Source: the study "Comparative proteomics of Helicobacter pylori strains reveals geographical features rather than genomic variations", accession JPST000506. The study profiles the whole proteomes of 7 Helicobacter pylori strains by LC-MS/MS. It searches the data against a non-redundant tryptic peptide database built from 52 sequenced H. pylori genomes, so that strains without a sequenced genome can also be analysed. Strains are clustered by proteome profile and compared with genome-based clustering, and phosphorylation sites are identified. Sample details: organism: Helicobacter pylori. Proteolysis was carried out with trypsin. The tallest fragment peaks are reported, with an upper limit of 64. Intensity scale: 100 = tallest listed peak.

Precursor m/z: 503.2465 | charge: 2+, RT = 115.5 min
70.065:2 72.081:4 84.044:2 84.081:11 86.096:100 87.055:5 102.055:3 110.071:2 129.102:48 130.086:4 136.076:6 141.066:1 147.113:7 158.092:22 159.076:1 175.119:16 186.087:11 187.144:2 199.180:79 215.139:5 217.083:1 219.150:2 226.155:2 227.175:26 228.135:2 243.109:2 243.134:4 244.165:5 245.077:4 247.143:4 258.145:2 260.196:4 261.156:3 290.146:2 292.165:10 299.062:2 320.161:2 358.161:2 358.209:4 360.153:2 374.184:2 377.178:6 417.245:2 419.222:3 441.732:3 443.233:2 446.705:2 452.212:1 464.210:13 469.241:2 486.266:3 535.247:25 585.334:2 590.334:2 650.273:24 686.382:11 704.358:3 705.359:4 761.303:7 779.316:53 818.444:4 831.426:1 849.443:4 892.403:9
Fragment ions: y1 = 175.12 | y2 = 290.15 | y3 = 377.18 | y4 = 464.21 | y5 = 535.25 | y6 = 650.27 | y7 = 779.32 | y8 = 892.40 | y8^2 = 446.71 | b2 = 227.18 | y1-NH3 = 158.09 | y3-NH3 = 360.15 | y7-H2O = 761.30 | a2 = 199.18 | internal AS-H2O = 141.07 | internal AS = 159.08 | internal LE-CO = 215.14 | internal ED-CO = 217.08 | internal LE = 243.13 | internal ED = 245.08 | internal LED = 358.16 | imm E-H2O = 84.04 | imm L/I = 86.10 | imm E = 102.06
Match: LLEDASSDR
How sure: very strong, 99%
Competing matches: none in contention
Matched intensity: 68% | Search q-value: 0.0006 | Protein's organism: Helicobacter pylori | Order not fixed by the main ion series: none